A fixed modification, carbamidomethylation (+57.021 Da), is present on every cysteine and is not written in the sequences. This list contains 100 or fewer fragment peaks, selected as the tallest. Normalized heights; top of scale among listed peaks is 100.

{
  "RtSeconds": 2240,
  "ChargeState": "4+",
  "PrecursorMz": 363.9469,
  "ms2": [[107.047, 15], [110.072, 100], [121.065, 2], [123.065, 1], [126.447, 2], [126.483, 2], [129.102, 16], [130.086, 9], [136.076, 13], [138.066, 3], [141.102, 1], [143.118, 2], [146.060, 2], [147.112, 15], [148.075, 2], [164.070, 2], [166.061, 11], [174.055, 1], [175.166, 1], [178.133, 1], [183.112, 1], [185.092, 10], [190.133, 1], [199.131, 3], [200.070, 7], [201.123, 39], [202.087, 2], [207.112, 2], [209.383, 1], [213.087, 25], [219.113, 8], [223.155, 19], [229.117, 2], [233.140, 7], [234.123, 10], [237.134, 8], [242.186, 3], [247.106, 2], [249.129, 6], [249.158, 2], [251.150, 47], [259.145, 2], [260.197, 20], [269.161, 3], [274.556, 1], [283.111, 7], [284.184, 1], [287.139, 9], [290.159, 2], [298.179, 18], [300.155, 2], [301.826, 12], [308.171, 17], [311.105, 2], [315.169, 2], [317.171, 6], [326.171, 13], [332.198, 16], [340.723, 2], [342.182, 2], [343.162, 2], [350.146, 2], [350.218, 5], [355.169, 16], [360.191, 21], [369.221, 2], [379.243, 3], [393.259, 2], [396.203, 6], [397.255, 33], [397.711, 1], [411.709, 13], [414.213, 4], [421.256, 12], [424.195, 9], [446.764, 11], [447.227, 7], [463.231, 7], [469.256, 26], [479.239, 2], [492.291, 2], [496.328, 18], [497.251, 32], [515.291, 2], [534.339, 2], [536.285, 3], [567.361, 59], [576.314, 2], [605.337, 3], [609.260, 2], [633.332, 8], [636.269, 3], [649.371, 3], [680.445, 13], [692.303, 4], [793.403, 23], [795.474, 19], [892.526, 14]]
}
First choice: M[Oxidation]YLHPDIAVHLK
How sure: secure, 99%
Elemental formula: C67H105N17O17S; Calculated monoisotopic mass: 1451.7595 Da; Error: -0.7 ppm; Intensity explained: 55%; From protein: Cullin-1 (SMACR_07196, A0A8S8ZRM1); Position in protein: 278-289; Species: Sordaria macrospora; Order not shown by the fragments: M1-Y2
Labelled peaks:
Imm-H 110.072
y1-H2O 129.102
y1-NH3 130.086
Imm-Y 136.076
y1 147.112
y3²⁺ 199.131
y2-H2O 242.186
b2-CH4SO 247.106
y2 260.197
a2 283.111
y5²⁺ 284.184
y8³⁺ 298.179
int(DIA) 300.155
int(AVH) 308.171
b2 311.105
int(PDI) 326.171
y6²⁺ 340.723
int(HPD) 350.146
int(VHL) 350.218
b3-CH4SO 360.191
y3-H2O 379.243
y3 397.255
int(YLH) 414.213
int(IAVH) 421.256
b3 424.195
y8²⁺ 446.764
int(LHPD) 463.231
y4 496.328
b4-CH4SO 497.251
y9²⁺ 515.291
y5 567.361
int(PDIAVH) 633.332
y6 680.445
y7 795.474
y8 892.526

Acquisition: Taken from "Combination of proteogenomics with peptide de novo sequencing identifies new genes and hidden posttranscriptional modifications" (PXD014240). The sample was obtained from Sordaria macrospora. Conditions of this sample: strain: R19027 (wild type); genotype: wild type; genome: PRJNA391581; material: mycelium; time: 7 days; medium: BMM liquid medium; method: trypsin digestion, pH 8. The protease used was trypsin.